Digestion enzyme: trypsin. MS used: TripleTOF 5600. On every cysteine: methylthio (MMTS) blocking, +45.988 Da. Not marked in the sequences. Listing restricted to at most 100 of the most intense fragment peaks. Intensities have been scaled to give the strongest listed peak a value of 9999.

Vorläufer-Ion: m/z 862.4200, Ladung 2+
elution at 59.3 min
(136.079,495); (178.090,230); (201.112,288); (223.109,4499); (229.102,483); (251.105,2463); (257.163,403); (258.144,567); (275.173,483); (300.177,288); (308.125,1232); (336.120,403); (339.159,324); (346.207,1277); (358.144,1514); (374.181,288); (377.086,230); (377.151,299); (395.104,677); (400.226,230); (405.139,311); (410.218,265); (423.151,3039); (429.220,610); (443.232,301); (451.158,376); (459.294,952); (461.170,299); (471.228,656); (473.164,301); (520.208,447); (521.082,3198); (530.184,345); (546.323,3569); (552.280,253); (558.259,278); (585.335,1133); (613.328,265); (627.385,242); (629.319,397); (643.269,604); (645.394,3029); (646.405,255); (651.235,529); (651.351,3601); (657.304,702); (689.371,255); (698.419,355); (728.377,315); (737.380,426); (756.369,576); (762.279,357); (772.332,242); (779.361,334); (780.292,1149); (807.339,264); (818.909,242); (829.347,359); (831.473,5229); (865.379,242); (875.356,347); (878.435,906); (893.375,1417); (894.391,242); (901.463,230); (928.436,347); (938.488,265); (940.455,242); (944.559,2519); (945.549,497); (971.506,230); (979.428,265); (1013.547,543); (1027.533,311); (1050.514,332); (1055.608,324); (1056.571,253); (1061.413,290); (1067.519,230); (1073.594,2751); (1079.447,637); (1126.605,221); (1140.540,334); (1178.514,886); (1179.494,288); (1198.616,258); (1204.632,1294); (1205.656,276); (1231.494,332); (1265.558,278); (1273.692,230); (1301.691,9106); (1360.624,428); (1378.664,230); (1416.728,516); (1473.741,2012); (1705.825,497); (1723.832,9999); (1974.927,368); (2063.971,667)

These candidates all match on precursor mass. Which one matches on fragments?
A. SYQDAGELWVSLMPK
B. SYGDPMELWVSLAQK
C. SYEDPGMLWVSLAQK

Answer: B

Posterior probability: 0.99
Interpreted peaks: 223.109 (a2) | 229.102 (internal PM) | 251.105 (b2) | 257.163 (y2-H2O) | 258.144 (y2-NH3) | 275.173 (y2) | 308.125 (b3) | 336.120 (internal YGD) | 346.207 (y3) | 358.144 (internal PME) | 374.181 (internal MEL) | 400.226 (internal SLAQ) | 405.139 (b4-H2O) | 423.151 (b4) | 429.220 (internal ELW) | 459.294 (y4) | 471.228 (internal PMEL) | 473.164 (internal DPME) | 520.208 (b5) | 546.323 (y5) | 627.385 (y6-H2O) | 645.394 (y6) | 646.405 (y6 13C) | 651.235 (b6) | 651.351 (y11 2+) | 657.304 (internal PMELW) | 728.377 (y13-H2O 2+) | 737.380 (y13 2+) | 756.369 (internal PMELWV) | 762.279 (b7-H2O) | 780.292 (b7) | 818.909 (y14 2+) | 831.473 (y7) | 865.379 (a8) | 875.356 (b8-H2O) | 893.375 (b8) | 894.391 (b8 13C) | 944.559 (y8) | 945.549 (y8 13C) | 1055.608 (y9-H2O) | 1056.571 (y9-NH3) | 1073.594 (y9) | 1079.447 (b9) | 1178.514 (b10) | 1204.632 (y10) | 1265.558 (b11) | 1301.691 (y11) | 1360.624 (b12-H2O) | 1378.664 (b12) | 1416.728 (y12) | 1473.741 (y13) | 1723.832 (precursor)